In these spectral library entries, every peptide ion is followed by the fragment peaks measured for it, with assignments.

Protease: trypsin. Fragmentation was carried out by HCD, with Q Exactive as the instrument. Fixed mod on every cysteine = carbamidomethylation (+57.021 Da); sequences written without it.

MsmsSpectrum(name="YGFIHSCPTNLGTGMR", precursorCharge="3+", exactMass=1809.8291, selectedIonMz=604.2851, productMz=np.array([129.102, 136.076, 147.044, 148.076, 158.093, 171.113, 175.119, 181.097, 193.097, 198.087, 199.108, 200.139, 216.098, 221.092, 225.098, 248.070, 251.150, 258.099, 271.140, 289.133, 295.140, 313.151, 323.139, 346.155, 363.181, 368.161, 385.129, 398.220, 419.189, 455.240, 464.229, 503.240, 504.220, 521.250, 542.273, 565.219, 590.310, 618.302, 634.335, 644.319, 655.314, 674.311, 684.293, 687.328, 702.304, 705.335, 730.367, 731.351, 748.378, 774.356, 800.428, 837.372, 847.357, 849.426, 865.366, 882.395, 911.440, 928.468, 929.453, 946.478, 1045.456, 1106.509, 1176.515, 1193.542]), relInt=np.array([46, 999, 71, 59, 85, 127, 231, 53, 69, 56, 39, 55, 41, 123, 122, 41, 72, 36, 43, 61, 38, 37, 37, 89, 141, 75, 51, 55, 39, 74, 179, 60, 91, 902, 66, 57, 48, 92, 360, 74, 91, 47, 53, 39, 85, 76, 39, 122, 378, 56, 51, 61, 84, 80, 176, 42, 48, 46, 70, 131, 69, 47, 92, 107]), annotation=["", "imm Y", "", "", "y1-NH3+", "internal LG", "y1+", "internal PT-H2O", "a2+", "internal TN-H2O", "internal PT", "", "internal TN", "b2+", "internal HS", "internal SC", "internal IH", "", "", "y2-NH3+", "internal PTN-H2O", "internal PTN", "", "y3-NH3+", "y3+", "b3+", "internal HSC", "internal FIH", "", "internal GFIH", "y4+", "y5-H2O+", "y5-NH3+", "y5+", "", "", "a5+", "b5+", "y6+", "", "", "b12++", "", "b6-H2O+", "", "b6+", "y7-H2O+", "y7-NH3+", "y7+", "", "", "a7+", "b7-H2O+", "y8+", "b7+", "", "", "y9-H2O+", "y9-NH3+", "y9+", "b9-H2O+", "y10+", "y11-NH3+", "y11+"])
Probability correct: 0.99

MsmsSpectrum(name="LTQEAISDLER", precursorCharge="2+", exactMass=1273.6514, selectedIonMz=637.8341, productMz=np.array([89.269, 97.488, 101.068, 101.071, 102.055, 103.607, 116.071, 119.082, 125.108, 129.066, 129.102, 142.123, 152.107, 158.092, 169.134, 173.129, 175.119, 187.144, 195.077, 197.129, 201.124, 212.103, 213.087, 215.139, 230.114, 240.098, 241.082, 243.133, 258.109, 286.139, 287.135, 300.156, 304.162, 308.160, 312.156, 324.119, 325.187, 341.145, 342.129, 359.156, 395.193, 400.218, 417.246, 423.187, 441.198, 472.239, 512.757, 515.248, 521.763, 532.273, 542.251, 603.310, 626.279, 702.378, 759.402, 785.412, 803.426, 914.458, 932.469, 1025.486, 1042.524, 1043.503, 1060.524, 1161.582]), relInt=np.array([53, 84, 38, 539, 42, 35, 36, 192, 43, 66, 39, 205, 102, 62, 75, 82, 482, 436, 117, 270, 42, 176, 94, 161, 344, 212, 115, 35, 118, 45, 58, 31, 69, 29, 31, 67, 138, 111, 120, 148, 112, 37, 659, 61, 56, 36, 125, 32, 260, 327, 34, 999, 53, 527, 41, 34, 943, 148, 859, 38, 90, 190, 306, 67]), annotation=["", "", "", "imm Q", "imm E", "", "", "", "", "", "", "", "", "y1-NH3+", "", "internal IS-CO", "y1+", "a2+", "", "b2-H2O+", "internal IS", "internal TQ-H2O", "", "b2+", "internal TQ", "internal QE-H2O", "", "internal LE", "internal QE", "", "y2-NH3+", "", "y2+", "", "", "", "b3-H2O+", "internal TQE-H2O", "", "internal TQE", "", "y3-NH3+", "y3+", "", "", "b4+", "", "y4-NH3+", "y9-H2O++", "y4+", "", "", "", "", "", "y7-H2O+", "y7+", "y8-H2O+", "y8+", "", "y9-H2O+", "y9-NH3+", "y9+", "y10+"])
Probability correct: 0.99

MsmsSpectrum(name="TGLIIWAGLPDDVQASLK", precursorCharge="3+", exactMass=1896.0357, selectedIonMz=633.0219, productMz=np.array([132.081, 141.102, 143.118, 147.113, 159.077, 159.092, 185.092, 199.181, 213.087, 215.103, 254.150, 256.130, 258.124, 260.197, 272.161, 284.196, 300.172, 315.145, 328.115, 340.223, 347.229, 355.197, 355.235, 357.249, 381.177, 382.209, 385.245, 399.187, 414.271, 418.266, 427.183, 428.229, 453.309, 486.754, 495.294, 498.330, 528.315, 529.301, 541.279, 541.316, 546.326, 555.241, 598.395, 608.268, 608.374, 626.278, 645.393, 654.359, 671.388, 681.375, 684.408, 695.301, 699.388, 741.966, 760.419, 794.455, 812.469, 875.448, 885.425, 972.500, 1142.615, 1469.278, 1854.505, 1917.411]), relInt=np.array([78, 114, 111, 274, 168, 321, 169, 100, 215, 110, 90, 101, 181, 95, 474, 103, 106, 179, 462, 79, 193, 81, 110, 156, 83, 100, 254, 198, 78, 277, 169, 89, 86, 597, 108, 112, 129, 88, 85, 88, 121, 173, 78, 95, 109, 220, 222, 77, 107, 95, 96, 105, 152, 83, 458, 108, 118, 473, 94, 999, 102, 78, 104, 92]), annotation=["", "", "", "y1+", "b2+", "imm W", "internal PD-CO", "", "internal PD", "internal DV", "b3-H2O+", "", "internal WA", "y2+", "b3+", "internal GLI", "internal IW", "internal WAG", "internal PDD", "", "y3+", "", "", "a4+", "", "", "b4+", "", "", "y4+", "internal PDDV", "internal IWAG", "", "y9++", "", "b5+", "y5-H2O+", "y5-NH3+", "", "", "y5+", "internal PDDVQ", "", "", "", "internal PDDVQA", "y6+", "", "", "", "b6+", "", "", "", "y7+", "b8-H2O+", "b8+", "y8+", "", "y9+", "y11+", "", "", ""])
Probability correct: 0.99

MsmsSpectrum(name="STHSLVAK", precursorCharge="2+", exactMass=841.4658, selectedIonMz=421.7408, productMz=np.array([60.045, 60.056, 70.066, 72.082, 74.061, 84.045, 84.081, 86.097, 87.056, 97.490, 98.061, 101.108, 104.053, 110.072, 115.087, 116.071, 129.103, 130.087, 136.076, 143.082, 147.113, 153.102, 158.092, 161.092, 171.077, 173.129, 175.119, 181.097, 183.113, 189.087, 199.181, 200.140, 201.124, 207.088, 218.150, 221.104, 225.098, 239.114, 249.098, 251.175, 264.109, 273.119, 276.167, 290.125, 300.192, 308.136, 317.219, 318.695, 326.147, 327.701, 338.182, 378.224, 395.167, 400.231, 409.256, 413.178, 430.304, 437.251, 508.251, 508.288, 517.335, 526.261, 625.332, 654.394]), relInt=np.array([82, 44, 270, 353, 77, 87, 880, 449, 49, 42, 44, 61, 89, 999, 53, 255, 950, 701, 79, 213, 695, 62, 67, 211, 84, 60, 550, 42, 87, 104, 42, 84, 222, 61, 369, 53, 178, 65, 66, 53, 62, 66, 90, 64, 80, 58, 116, 75, 105, 337, 156, 66, 101, 53, 42, 190, 71, 149, 112, 73, 210, 70, 51, 70]), annotation=["a1+", "", "", "imm V", "imm T", "", "imm K-NH3", "imm L/I", "", "", "", "imm K", "", "imm H", "", "", "y1-H2O+", "y1-NH3+", "", "", "y1+", "", "", "a2+", "b2-H2O+", "", "", "", "", "b2+", "", "y2-H2O+", "y2-NH3+", "internal HS-H2O", "y2+", "internal TH-H2O", "internal HS", "internal TH", "", "", "", "", "", "", "y3-NH3+", "b3-H2O+", "y3+", "y6-H2O++", "b3+", "y6++", "internal HSL", "y7++", "b4-H2O+", "", "", "b4+", "y4+", "internal HSLV", "b5-H2O+", "", "y5+", "b5+", "b6+", "y6+"])
Probability correct: 0.99